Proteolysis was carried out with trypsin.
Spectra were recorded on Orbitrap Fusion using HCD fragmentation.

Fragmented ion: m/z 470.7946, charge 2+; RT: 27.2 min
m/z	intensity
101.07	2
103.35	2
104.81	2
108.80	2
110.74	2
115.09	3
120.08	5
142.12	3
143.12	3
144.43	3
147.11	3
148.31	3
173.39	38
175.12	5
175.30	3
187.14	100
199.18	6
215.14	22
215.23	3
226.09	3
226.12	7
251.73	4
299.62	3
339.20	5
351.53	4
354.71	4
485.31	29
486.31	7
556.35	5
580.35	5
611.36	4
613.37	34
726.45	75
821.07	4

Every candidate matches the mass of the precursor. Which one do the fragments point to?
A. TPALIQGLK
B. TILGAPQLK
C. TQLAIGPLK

B
Matched b and y ions per candidate: 1 for A, 6 for B and 1 for C.

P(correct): 0.99
Fragment assignments:
187.14  a2
726.45  y7
613.37  y6
485.31  y4
215.14  b2
226.12  PQ internal
556.35  y5
339.20  PQL internal
147.11  y1
101.07  Imm-Q